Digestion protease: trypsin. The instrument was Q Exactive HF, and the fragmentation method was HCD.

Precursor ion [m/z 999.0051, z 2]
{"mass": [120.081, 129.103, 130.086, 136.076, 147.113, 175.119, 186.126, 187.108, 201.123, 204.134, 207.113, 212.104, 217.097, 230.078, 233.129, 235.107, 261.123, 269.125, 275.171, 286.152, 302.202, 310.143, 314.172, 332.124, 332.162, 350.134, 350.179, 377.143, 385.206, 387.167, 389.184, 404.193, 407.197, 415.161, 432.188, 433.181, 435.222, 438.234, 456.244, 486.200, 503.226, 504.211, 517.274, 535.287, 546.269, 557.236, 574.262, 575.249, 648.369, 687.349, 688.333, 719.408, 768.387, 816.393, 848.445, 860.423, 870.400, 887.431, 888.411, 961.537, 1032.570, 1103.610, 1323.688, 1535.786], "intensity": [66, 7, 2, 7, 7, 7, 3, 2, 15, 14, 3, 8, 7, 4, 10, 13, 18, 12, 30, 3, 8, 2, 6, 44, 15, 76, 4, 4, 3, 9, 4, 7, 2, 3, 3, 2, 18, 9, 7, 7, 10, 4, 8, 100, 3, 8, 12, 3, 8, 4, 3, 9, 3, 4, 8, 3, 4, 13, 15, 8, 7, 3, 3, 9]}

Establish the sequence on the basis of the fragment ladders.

The precursor ion (m/z 999.0051, charge 2+) has a neutral mass of 1995.996 Da.

y-ion series, C-terminus onward, starting at 19.018 (water plus a proton):
y1 147.113: +128.095 = K
y2 204.134: +57.021 = G
y3 275.171: +71.037 = A
y4 438.234: +163.063 = Y
y5 535.287: +97.053 = P
y6 648.369: +113.082 = L/I
y7 719.408: +71.039 = A
y8 848.445: +129.037 = E
y9 961.537: +113.092 = L/I
y10 1032.570: +71.033 = A
y11 1103.610: +71.040 = A
y13 1323.688: +220.078 = perhaps G + Y (order unknown)
Beyond the last y ion, up to the whole peptide (MH+): 673.31 = a gap of unknown composition

b fragments, read from the N-terminus, starting with one proton (1.007):
b2 235.107: +234.100 = perhaps A + Y, or F + S, or H + P (order unknown)
b3 350.134: +115.027 = D

b 350.134 plus y 1323.688 differs from the neutral mass plus two protons by 324.19 = a gap of unknown composition

From these steps alone: [gap 234.100]D[gap 324.19][gap 220.078]AALEALPYAGK. I and L are not distinguished.

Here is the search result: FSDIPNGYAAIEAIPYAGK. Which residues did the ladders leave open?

- FS: calculated 234.100, observed 234.100
- IPN: calculated 324.180, observed 324.19
- GY: calculated 220.085, observed 220.078
The peptide's calculated mass is 1995.994 Da.

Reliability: confident
Explained peaks: 120.081: imm F, 129.103: y1-H2O, 130.086: y1-NH3, 136.076: imm Y, 147.113: y1, 186.126: y2-H2O, 187.108: y2-NH3, 204.134: y2, 207.113: a2, 212.104: int. PN, 217.097: b2-H2O, 233.129: int. PY-CO, 235.107: b2, 261.123: int. PY, 269.125: int. PNG, 275.171: y3, 314.172: int. AIE, 332.124: b3-H2O, 332.162: int. PYA, 350.134: b3, 385.206: int. AAIE, 389.184: int. PYAG, 432.188: int. PNGY, 438.234: y4, 503.226: int. PNGYA, 535.287: y5, 574.262: int. PNGYAA, 648.369: y6, 719.408: y7, 848.445: y8, 961.537: y9, 1032.570: y10, 1103.610: y11, 1323.688: y13